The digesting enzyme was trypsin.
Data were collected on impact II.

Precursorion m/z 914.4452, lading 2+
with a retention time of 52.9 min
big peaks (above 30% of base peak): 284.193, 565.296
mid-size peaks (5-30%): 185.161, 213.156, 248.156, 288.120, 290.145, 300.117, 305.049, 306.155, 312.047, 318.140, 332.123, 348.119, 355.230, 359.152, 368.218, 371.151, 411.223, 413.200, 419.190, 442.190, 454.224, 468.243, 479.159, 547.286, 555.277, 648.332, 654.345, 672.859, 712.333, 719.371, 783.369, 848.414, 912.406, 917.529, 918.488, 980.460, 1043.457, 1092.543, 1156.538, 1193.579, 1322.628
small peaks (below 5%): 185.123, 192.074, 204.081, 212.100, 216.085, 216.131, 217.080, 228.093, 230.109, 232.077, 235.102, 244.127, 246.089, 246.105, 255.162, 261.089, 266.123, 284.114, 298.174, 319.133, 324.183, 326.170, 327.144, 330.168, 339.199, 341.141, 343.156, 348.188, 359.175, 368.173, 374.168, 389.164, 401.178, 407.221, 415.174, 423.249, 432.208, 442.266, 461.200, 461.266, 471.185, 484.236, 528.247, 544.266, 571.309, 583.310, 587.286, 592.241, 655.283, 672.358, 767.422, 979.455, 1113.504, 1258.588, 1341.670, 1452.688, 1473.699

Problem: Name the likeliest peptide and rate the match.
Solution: VLAASETIMEAM[Oxidation]PGYTK
Estimated probability: 99%

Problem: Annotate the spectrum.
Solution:
  565.296 y5
  284.193 b3
  213.156 b2
  1043.457 y9
  783.369 y7
  185.161 a2
  912.406 y8
  648.332 y6-CH4SO
  654.345 b7-H2O
  355.230 b4
  411.223 y3
  719.371 y7-CH4SO
  712.333 y6
  848.414 y8-CH4SO
  547.286 y5-H2O
  1156.538 y10
  248.156 y2
  419.190 int PGYT
  468.243 y4
  1193.579 y11-CH4SO
  1322.628 y12-CH4SO
  1092.543 y10-CH4SO
  479.159 int MEAM[Oxidation]
  348.119 int EAM[Oxidation]
  288.120 int ASE
  979.455 y9-CH4SO
  261.089 int ME
  217.080 int SE
  442.266 b5
  672.358 b7
  571.309 b6
  389.164 int ASET
  767.422 b8-H2O

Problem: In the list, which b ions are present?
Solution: b2, b3, b4, b5, b6 and b7.

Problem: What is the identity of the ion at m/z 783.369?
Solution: The ion observed at m/z 783.369 is y7. It represents the last 7 residues (AMPGYTK), charge 1+.